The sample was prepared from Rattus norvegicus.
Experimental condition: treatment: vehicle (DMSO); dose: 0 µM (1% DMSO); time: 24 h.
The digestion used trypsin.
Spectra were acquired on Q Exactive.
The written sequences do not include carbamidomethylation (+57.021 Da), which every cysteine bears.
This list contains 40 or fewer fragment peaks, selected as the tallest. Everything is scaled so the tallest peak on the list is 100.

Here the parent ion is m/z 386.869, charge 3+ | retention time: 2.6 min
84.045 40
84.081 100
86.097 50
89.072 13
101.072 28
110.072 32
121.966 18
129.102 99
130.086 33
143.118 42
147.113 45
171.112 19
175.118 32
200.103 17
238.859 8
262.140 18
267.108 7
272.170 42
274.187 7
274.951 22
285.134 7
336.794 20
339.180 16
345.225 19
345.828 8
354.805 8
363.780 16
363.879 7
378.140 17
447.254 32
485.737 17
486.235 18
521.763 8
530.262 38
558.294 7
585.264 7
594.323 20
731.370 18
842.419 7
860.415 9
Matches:
1) VAQEHFGKDK | 99%
Modified residues: none | Elemental formula: C51H79N15O16 | Theoretical neutral mass: 1157.5829 Da | Explained intensity: 63%
Matched peaks:
84.045  immonium E-H2O
84.081  immonium K-NH3
101.072  immonium Q
110.072  immonium H
129.102  y1-H2O
130.086  y1-NH3
143.118  a2
147.113  y1
171.112  b2
262.140  y2
447.254  y4
485.737  y8-H2O++
486.235  y8-NH3++
530.262  y9++
594.323  y5
731.370  y6
842.419  y7-H2O
860.415  y7